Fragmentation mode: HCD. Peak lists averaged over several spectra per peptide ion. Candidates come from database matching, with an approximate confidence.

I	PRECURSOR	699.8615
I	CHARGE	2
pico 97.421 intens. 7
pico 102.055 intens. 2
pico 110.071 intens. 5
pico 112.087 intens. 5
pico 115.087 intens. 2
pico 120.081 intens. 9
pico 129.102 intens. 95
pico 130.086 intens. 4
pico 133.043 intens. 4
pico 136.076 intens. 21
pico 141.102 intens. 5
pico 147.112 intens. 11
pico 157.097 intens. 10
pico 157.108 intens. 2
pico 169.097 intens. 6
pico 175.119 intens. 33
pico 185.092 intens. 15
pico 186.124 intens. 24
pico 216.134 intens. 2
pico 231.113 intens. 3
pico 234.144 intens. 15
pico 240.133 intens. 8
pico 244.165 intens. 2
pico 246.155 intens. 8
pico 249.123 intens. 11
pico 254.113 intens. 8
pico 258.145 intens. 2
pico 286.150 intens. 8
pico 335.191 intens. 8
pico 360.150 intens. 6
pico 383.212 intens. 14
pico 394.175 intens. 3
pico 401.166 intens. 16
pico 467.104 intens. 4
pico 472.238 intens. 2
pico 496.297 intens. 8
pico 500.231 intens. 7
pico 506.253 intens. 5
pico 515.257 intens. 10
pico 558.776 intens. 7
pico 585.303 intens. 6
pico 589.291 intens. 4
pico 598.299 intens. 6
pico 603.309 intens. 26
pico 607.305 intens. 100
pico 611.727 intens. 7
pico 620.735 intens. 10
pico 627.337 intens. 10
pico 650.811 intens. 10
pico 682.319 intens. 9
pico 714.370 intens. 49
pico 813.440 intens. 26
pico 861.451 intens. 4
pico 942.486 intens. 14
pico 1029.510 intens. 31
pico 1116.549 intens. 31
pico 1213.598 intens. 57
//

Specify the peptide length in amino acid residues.
13 amino acid residues.

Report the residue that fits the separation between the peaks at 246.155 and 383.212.
Taking the difference yields 137.057, in agreement with histidine (H), residue mass 137.059.

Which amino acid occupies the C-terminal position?
R, arginine.

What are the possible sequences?
GKPSSEVSMIHAR (99%)

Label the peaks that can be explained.
607.305: y11 2+, 1213.598: y11, 714.370: y6, 175.119: y1, 1029.510: y9, 1116.549: y10, 813.440: y7, 186.124: b2, 401.166: PSSE internal, 185.092: PS internal, 942.486: y8, 383.212: y3, 515.257: y9 2+, 627.337: y5, 157.097: PS-CO internal, 246.155: y2, 496.297: y4, 500.231: PSSEV internal, 558.776: y10 2+, 169.097: b2-NH3, 598.299: y11-H2O 2+, 506.253: y9-H2O 2+, 110.071: H immonium, 112.087: R-NH3 immonium, 102.055: E immonium, 157.108: y1-H2O

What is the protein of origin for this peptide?
Osmotically-inducible putative lipoprotein OsmE (osmE, P0ADB1), residues 53 to 65.

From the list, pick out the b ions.
b2.